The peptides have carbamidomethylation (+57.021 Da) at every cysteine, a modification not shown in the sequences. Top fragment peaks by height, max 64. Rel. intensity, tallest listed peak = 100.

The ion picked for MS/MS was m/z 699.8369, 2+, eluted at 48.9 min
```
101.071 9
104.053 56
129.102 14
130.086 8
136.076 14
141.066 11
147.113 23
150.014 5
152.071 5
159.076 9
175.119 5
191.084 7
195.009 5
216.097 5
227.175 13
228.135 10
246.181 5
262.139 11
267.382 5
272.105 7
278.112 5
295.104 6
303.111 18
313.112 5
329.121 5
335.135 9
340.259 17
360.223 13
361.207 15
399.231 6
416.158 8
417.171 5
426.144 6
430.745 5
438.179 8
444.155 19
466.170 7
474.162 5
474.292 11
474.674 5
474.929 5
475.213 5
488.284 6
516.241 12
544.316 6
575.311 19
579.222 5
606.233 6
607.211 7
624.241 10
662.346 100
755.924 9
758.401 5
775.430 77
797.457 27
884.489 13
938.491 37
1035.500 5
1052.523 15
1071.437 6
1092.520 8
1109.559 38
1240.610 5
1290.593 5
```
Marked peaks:
662.346: y6
775.430: y7
104.053: imm. M
1109.559: y10
938.491: y8
147.113: y1
444.155: b5-NH3
575.311: y5
303.111: internal MGN
136.076: imm. Y
129.102: y1-H2O
360.223: y3
141.066: b2-H2O
624.241: b6
159.076: b2
335.135: internal GNY
101.071: imm. Q
130.086: y1-NH3
1092.520: y10-NH3
607.211: b6-NH3
272.105: b3-H2O
488.284: y4
606.233: b6-H2O
758.401: y7-NH3
216.097: internal SQ
278.112: internal NY
246.181: y2
1035.500: y9-NH3
1240.610: y11
417.171: internal SSQN
Best match: ASMGNYISSQNVK (0.99)
PTMs: none
Molecular formula: C58H95N17O21S
Monoisotopic mass: 1397.6609 Da
Error: -1.2 ppm
Bond coverage: 10 of 12
Protein: Proteasome subunit beta (AXG93_4542s1530, A0A176W2G2)
Precursor neutral mass: 1397.659 Da
Stretches of unproven order: A1-S2, G4-N5

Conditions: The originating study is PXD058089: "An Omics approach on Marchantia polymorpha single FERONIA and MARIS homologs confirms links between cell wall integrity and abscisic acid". Species sampled: Marchantia polymorpha. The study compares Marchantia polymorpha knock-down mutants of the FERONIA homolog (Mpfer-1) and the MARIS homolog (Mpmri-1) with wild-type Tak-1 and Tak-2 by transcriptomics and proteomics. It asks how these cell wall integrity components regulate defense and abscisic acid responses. Sample conditions: run type: fraction series; material: thallus with rhizoids; pooled conditions: Tak-1, Tak-2, Mpfer-1, Mpmri-1; extract: strong cation exchange fractionation; fraction: SCX fraction 6. The proteins were cleaved with trypsin. Peptides were fragmented with HCD and the spectra were recorded on Q Exactive Plus.